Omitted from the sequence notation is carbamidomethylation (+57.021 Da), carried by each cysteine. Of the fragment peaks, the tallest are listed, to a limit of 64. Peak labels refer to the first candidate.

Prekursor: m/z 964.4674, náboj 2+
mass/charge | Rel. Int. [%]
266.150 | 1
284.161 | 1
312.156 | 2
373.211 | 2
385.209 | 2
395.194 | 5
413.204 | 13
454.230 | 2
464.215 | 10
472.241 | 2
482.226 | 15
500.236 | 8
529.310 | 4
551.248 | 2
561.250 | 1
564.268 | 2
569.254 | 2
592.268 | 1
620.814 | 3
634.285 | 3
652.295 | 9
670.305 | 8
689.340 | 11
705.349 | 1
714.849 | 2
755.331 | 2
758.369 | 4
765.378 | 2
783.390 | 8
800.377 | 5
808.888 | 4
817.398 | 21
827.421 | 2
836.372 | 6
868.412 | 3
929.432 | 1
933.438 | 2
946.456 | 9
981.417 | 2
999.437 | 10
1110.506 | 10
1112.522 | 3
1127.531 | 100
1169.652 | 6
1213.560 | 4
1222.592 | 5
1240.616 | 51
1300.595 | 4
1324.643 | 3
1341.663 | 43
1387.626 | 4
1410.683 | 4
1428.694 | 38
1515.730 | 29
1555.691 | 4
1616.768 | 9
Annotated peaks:
y3+: 373.211
y4+: 529.310
y5+: 689.340
y6+: 817.398
y8+: 1127.531
y8++: 564.268
y9+: 1240.616
y9++: 620.814
y10+: 1341.663
y11+: 1428.694
y11++: 714.849
y12+: 1515.730
y12++: 758.369
y13+: 1616.768
y13++: 808.888
b3+: 312.156
b4+: 413.204
b5+: 500.236
y6-NH3+: 800.377
y8-NH3+: 1110.506
y10-NH3+: 1324.643
y11-H2O+: 1410.683
b4-H2O+: 395.194
b5-H2O+: 482.226
b6-H2O+: 569.254
b7-H2O+: 670.305
b8-H2O+: 783.390
b9-H2O+: 946.456
a3+: 284.161
a4+: 385.209
a5+: 472.241
internal-FQCR: 592.268
Putative IDs:
1) [-17.0265]-QSLTSSTLYFQCRPEK 0.99
Matched intensity: 83%
Backbone bonds with an ion: 10 of 15
Order taken from the database: Q1-L3, Y9-F10, P14-K16

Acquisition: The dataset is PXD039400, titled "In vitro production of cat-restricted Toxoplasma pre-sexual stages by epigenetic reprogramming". The study's record names Homo sapiens and Toxoplasma gondii RH. Sample conditions: strain: RH AP2XII-1 mAID / AP2XI-2 mAID; material: infected human foreskin fibroblast cells; genotype: AP2XII-1 and AP2XI-2 conditional double knockdown (auxin-inducible degron); treatment: indole-3-acetic acid (AP2 depletion); time: 48 h; medium: DMEM with 10% fetal bovine serum. The protease here was trypsin. Spectra were acquired on Q Exactive HF.